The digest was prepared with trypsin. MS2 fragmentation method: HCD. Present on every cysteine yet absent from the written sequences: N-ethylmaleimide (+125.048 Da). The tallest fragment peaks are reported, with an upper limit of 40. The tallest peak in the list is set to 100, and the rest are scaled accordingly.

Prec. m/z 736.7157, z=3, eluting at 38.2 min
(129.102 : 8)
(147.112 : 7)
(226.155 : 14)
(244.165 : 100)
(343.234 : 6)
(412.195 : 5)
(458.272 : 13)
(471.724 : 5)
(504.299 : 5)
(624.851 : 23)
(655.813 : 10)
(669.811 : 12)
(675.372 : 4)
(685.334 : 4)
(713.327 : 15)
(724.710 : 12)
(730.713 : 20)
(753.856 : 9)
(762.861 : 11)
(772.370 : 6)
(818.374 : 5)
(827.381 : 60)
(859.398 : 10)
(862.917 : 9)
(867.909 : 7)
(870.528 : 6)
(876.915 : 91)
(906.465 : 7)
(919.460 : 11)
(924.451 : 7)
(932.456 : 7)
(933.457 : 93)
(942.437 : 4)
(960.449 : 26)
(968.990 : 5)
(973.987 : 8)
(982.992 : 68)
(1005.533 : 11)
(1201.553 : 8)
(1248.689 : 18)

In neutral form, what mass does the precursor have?
Evaluating 3 × (m/z − 1.00728) gives 2207.125 Da.

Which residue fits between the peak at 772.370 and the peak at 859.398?
Delta = 87.028; match: serine (S) (residue mass 87.032).

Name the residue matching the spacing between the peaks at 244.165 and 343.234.
The difference is 99.069, which corresponds to valine (V), residue mass 99.068.

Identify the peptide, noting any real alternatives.
GRGAGAASGSSTPSGHSVEVLVPK
Confidence: 0.99
Alternatives: none in contention

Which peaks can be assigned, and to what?
y2 = 244.17 | b21^2+ = 933.46 | b20^2+ = 876.92 | b22^2+ = 982.99 | b19^2+ = 827.38 | b12 = 960.45 | y12^2+ = 624.85 | p-H2O^3+ = 730.71 | y12 = 1248.69 | b17^2+ = 713.33 | y2-H2O = 226.16 | b16^2+ = 669.81 | b18^2+ = 762.86 | b11 = 859.40 | b18-H2O^2+ = 753.86 | b15 = 1201.55 | y1-H2O = 129.10 | b22-H2O^2+ = 973.99 | b21-H2O^2+ = 924.45 | b20-H2O^2+ = 867.91 | y1 = 147.11 | a12 = 932.46 | y3 = 343.23 | y8 = 870.53 | b10 = 772.37 | b19-H2O^2+ = 818.37 | b12-H2O^2+ = 471.72 | y9^2+ = 504.30 | b9 = 685.33 | y13^2+ = 675.37 | b12-H2O = 942.44

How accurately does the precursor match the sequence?
From the calculated m/z, 736.7171, an error of -1.9 ppm follows.